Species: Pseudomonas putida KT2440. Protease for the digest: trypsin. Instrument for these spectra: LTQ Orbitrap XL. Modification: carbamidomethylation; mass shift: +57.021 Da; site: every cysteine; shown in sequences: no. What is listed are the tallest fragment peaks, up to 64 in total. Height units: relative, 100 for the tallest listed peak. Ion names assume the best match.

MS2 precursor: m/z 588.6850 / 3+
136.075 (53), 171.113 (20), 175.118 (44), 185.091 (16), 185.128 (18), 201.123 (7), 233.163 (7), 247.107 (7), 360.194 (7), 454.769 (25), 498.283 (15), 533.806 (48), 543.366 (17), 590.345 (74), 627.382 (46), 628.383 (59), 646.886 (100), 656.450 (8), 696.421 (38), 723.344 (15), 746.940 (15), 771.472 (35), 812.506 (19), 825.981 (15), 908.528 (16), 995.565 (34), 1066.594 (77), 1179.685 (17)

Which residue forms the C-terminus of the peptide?
Arginine, R.

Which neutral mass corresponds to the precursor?
(m/z − 1.00728) × 3 = 1763.033 Da.

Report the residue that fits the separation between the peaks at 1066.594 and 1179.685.
It works out to 113.091, which fits leucine or isoleucine (L/I) (residue mass 113.084).

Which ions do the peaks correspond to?
175.118 y1, 543.366 y5, 656.450 y6, 771.472 y7, 908.528 y8, 454.769 y8^2, 995.565 y9, 498.283 y9^2, 1066.594 y10, 533.806 y10^2, 1179.685 y11, 590.345 y11^2, 646.886 y12^2, 696.421 y13^2, 746.940 y14^2, 825.981 y16^2, 171.113 b2, 185.128 int. IA, 201.123 int. TV

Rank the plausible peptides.
- LGTTVLIASHDLALIAR (prob. 0.99)

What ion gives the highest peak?
You are looking at y12^2 at m/z 646.886, which corresponds to the last 12 residues (LIASHDLALIAR), charge 2+.

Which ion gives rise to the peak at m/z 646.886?
m/z 646.886 represents y12^2, namely the last 12 residues (LIASHDLALIAR), charge 2+.

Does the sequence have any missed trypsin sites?
Count: 0.

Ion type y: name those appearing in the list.
y1, y5, y6, y7, y8, y9, y10, y11, y12, y13, y14 and y16.